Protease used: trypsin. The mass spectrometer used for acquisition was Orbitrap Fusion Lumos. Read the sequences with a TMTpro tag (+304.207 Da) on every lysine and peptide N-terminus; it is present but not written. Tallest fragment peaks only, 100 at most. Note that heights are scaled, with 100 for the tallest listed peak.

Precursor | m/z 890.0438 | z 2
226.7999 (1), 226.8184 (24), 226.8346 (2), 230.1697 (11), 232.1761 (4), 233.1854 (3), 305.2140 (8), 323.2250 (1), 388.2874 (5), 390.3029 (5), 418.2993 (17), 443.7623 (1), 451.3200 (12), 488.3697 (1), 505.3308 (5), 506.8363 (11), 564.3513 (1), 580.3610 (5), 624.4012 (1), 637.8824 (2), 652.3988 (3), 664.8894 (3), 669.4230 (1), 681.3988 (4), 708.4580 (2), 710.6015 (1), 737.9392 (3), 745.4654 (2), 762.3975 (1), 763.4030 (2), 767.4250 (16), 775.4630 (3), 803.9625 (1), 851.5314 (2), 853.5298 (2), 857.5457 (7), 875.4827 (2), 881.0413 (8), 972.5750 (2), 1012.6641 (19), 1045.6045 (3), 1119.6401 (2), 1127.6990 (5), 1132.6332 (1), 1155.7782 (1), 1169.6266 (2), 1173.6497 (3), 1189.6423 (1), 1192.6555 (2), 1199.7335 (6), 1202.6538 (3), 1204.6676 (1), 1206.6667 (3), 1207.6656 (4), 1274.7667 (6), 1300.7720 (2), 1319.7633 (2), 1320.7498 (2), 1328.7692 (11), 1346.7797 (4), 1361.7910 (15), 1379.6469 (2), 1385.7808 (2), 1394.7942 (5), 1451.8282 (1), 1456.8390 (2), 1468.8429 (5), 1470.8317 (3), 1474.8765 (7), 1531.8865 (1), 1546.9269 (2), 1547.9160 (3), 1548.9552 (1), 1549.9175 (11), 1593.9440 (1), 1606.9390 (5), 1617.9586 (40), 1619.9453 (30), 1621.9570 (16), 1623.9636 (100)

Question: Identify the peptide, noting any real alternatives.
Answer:
#1 LSFDKEK - almost certain

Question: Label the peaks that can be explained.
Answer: 1012.6641 (y3) | 418.2993 (b1) | 767.4250 (b4) | 1361.7910 (y6) | 451.3200 (y1) | 1328.7692 (b6) | 881.0413 (parent-H2O^2) | 305.2140 (tag ion) | 1199.7335 (b5) | 1274.7667 (y5) | 505.3308 (b2) | 390.3029 (a1) | 1127.6990 (y4) | 580.3610 (y2) | 681.3988 (y6^2) | 652.3988 (b3) | 664.8894 (b6^2) | 637.8824 (y5^2) | 1300.7720 (a6) | 624.4012 (a3) | 564.3513 (y4^2)